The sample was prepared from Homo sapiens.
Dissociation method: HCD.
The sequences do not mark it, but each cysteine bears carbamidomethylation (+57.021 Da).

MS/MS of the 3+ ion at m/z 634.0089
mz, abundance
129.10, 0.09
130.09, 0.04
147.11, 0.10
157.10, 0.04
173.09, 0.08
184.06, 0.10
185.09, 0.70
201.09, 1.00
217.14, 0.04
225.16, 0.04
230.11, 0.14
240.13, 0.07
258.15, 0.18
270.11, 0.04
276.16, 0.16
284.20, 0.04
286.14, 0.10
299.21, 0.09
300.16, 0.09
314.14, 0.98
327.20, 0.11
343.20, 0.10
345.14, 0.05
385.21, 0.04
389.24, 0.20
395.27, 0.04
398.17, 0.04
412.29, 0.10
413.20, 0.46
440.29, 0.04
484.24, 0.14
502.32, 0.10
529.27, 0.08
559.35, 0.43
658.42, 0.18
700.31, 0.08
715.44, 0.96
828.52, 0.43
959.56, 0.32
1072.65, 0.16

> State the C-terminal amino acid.
K = lysine.

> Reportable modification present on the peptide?
Yes: acetylation on the N-terminus.

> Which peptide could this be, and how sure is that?
[Acetyl]-AAEVADTQLMLGVGLIEK
Certainty: 99%
Also possible: none

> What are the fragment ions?
y1 +K = 147.11, y2 +E = 276.16, y3 +I = 389.24, y4 +L = 502.32, y5 +G = 559.35, y6 +V = 658.42, y7 +G = 715.44, y8 +L = 828.52, y9 +M = 959.56, y10 +L = 1072.65, b2 +[Acetyl]-AA = 185.09, b3 +E = 314.14, b4 +V = 413.20, b5 +A = 484.24, y1-H2O = 129.10, y1-NH3 = 130.09, y2-H2O = 258.15, a2 = 157.10, a3 = 286.14, internal AE-CO = 173.09, internal AE = 201.09, internal TQ = 230.11, internal GLI = 284.20, internal AEV = 300.16, internal LGVG = 327.20, internal TQL = 343.20, internal DTQ = 345.14

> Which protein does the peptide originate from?
DENN domain-containing protein 10 (DENND10, Q8TCE6), residues 3 to 20.